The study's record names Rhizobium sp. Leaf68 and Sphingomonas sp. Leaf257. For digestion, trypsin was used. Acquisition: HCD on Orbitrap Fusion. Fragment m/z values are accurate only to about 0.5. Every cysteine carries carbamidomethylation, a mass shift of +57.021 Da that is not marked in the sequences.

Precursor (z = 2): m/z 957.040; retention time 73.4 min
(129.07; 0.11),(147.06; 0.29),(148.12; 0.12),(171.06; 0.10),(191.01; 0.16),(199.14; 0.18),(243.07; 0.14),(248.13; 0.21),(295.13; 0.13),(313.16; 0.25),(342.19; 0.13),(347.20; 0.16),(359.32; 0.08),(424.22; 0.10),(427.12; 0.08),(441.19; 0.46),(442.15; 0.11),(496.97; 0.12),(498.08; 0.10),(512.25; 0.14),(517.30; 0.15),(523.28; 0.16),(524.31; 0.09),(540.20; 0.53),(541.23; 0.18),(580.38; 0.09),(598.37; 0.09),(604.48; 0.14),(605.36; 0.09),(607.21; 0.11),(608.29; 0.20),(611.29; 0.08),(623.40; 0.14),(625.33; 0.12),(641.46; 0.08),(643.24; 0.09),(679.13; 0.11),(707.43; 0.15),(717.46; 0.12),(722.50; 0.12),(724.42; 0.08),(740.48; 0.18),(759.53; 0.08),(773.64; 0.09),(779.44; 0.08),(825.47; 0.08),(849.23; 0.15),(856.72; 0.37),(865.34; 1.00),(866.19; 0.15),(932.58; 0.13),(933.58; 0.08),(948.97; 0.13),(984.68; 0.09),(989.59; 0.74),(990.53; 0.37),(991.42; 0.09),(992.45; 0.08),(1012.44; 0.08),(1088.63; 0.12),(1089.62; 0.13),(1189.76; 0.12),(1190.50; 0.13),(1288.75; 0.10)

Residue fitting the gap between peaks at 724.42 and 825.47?
The observed gap, 101.05, agrees with the residue mass of threonine (T), 101.05.

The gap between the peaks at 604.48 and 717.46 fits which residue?
The separation is 112.98, consistent with leucine or isoleucine (L/I) at residue mass 113.08.

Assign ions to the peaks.
- y1+, 147.06
- y2+, 248.13
- y3+, 347.20
- y5+, 517.30
- y6+, 604.48
- y7+, 717.46
- y9+, 932.58
- y10+, 989.59
- y11+, 1088.63
- y12+, 1189.76
- y13+, 1288.75
- y17++, 865.34
- b6+, 625.33
- b7+, 724.42
- b8+, 825.47
- y1-H2O+, 129.07
- b6-H2O+, 607.21
- b6-NH3+, 608.29
- b7-NH3+, 707.43
- y9+ 13C, 933.58
- y10+ 13C, 990.53

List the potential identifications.
LAPTNQVTVGSQLSGLVTK (0.99)

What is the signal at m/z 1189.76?
The ion y12+ gives the peak at m/z 1189.76; it corresponds to the last 12 residues (TVGSQLSGLVTK), charge 1+.

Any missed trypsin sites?
No, none.